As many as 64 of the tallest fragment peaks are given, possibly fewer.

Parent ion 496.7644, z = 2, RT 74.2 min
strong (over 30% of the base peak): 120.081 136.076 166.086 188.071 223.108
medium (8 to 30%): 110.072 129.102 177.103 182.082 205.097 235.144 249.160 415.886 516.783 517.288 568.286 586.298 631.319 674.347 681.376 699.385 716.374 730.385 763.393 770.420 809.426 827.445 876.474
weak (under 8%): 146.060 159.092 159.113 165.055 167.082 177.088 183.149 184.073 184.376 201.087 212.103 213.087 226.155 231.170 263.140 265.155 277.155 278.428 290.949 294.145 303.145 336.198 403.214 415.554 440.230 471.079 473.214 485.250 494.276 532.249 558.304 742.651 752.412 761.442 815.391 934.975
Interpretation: LYAHTIAGF
Chance of being right: 99%
Other contenders: n/a
Mods: none
Formula: C48H69N11O12
Calculated monoisotopic mass: 991.5127 Da
Protein match: RNA polymerase II subunit A C-terminal domain phosphatase (CTDP1, Q9Y5B0)
Species: Homo sapiens
Stretches of unproven order: L1-Y2, A3-H4
Assigned peaks:
m/z 110.072: Imm-H
m/z 120.081: Imm-F
m/z 136.076: Imm-Y
m/z 166.086: y1
m/z 205.097: y2-H2O
m/z 223.108: y2
m/z 249.160: a2
m/z 277.155: b2
m/z 294.145: y3
m/z 473.214: internal YAHT
m/z 485.250: b4
m/z 558.304: a5
m/z 568.286: b5-H2O
m/z 586.298: b5
m/z 681.376: b6-H2O
m/z 699.385: b6
m/z 716.374: y7
m/z 752.412: b7-H2O
m/z 770.420: b7
m/z 809.426: b8-H2O
m/z 827.445: b8

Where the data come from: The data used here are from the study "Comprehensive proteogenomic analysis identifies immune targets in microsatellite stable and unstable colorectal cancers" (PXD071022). Sample: Homo sapiens. Sample details: material: primary tumor tissue (colon); clinical group: colorectal adenocarcinoma; extract: HLA class I peptides (W6/32 immunoprecipitation). Peptides analyzed as is, no protease digest. Mass spectrometer: Orbitrap Ascend.